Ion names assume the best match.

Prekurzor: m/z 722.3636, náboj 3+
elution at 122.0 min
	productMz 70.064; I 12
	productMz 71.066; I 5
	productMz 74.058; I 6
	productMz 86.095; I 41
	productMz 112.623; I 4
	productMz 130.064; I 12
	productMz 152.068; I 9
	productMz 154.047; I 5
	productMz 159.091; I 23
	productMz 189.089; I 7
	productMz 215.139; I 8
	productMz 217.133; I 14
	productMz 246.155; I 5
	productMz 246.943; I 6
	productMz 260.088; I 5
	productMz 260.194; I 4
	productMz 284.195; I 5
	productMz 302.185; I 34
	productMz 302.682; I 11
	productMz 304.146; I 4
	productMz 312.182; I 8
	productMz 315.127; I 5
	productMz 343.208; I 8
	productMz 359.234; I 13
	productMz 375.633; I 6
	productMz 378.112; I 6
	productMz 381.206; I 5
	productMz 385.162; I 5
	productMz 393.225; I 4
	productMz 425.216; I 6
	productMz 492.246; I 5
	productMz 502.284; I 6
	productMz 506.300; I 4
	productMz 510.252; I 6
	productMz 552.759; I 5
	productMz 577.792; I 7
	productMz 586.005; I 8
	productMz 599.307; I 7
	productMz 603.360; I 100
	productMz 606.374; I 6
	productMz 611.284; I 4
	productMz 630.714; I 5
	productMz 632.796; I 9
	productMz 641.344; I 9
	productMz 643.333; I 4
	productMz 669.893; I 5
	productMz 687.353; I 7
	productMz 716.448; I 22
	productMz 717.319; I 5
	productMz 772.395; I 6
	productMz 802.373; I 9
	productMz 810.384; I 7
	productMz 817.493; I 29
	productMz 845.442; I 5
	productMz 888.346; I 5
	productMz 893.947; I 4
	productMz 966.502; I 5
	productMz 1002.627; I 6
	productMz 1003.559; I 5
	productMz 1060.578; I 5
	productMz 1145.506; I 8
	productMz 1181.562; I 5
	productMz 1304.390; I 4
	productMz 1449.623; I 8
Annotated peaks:
70.064	P immonium
74.058	T immonium
86.095	L/I immonium
159.091	W immonium
189.089	a_2
246.155	y_2
302.185	y_5++
359.234	y_3
378.112	int(MMD)
502.284	y_8++
506.300	y_4
510.252	b_5-H2O
603.360	y_5
641.344	b_6
687.353	int(PTLLMM)
716.448	y_6
772.395	b_7
810.384	y_14-H2O++
817.493	y_7
966.502	y_17-NH3++
1003.559	y_8
1060.578	y_9
1449.623	b_13
Peptide call: SEPTLLMMDSGWTIPFIAR
Chance of being right: 0.99
Alternative assignments: none in contention
Modifications: none | Molecular formula: C98H153N23O28S2 | Monoisotopic mass: 2164.0697 Da | Error: -0.3 ppm | Bonds covered: 10 of 18 | Source protein: Extracellular solute-binding protein (rbsB-2, I3R826) | Residues: 121-139 | Species: Haloferax mediterranei | Precursor neutral mass: 2164.069 Da

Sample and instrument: The material is from Haloferax mediterranei ATCC 33500. Digestion enzyme: trypsin. The technique used to fragment the peptides was CID.